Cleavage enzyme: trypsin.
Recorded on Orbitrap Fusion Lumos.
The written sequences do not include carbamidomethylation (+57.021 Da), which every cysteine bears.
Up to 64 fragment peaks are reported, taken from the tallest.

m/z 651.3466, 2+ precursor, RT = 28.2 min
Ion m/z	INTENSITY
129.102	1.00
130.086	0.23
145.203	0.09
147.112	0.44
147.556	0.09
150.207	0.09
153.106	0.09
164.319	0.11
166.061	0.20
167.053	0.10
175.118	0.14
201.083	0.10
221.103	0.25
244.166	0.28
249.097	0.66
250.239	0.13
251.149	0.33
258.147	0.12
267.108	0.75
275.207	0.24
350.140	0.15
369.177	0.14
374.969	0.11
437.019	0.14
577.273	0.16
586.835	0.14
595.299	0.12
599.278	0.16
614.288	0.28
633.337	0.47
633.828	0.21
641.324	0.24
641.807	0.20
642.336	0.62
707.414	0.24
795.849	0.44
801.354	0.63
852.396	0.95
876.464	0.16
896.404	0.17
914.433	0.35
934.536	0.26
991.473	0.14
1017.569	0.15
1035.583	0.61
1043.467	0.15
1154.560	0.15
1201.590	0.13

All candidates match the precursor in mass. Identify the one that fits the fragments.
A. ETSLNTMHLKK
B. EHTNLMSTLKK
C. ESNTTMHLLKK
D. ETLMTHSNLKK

Candidate B.

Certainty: 0.99
Labelled peaks: 129.102 (y1-H2O), 130.086 (y1-NH3), 147.112 (y1), 249.097 (b2-H2O), 267.108 (b2), 275.207 (y2), 350.140 (b3-H2O), 577.273 (b5-H2O), 642.336 (parent-H2O++), 707.414 (y6), 934.536 (y8), 1017.569 (y9-H2O), 1035.583 (y9)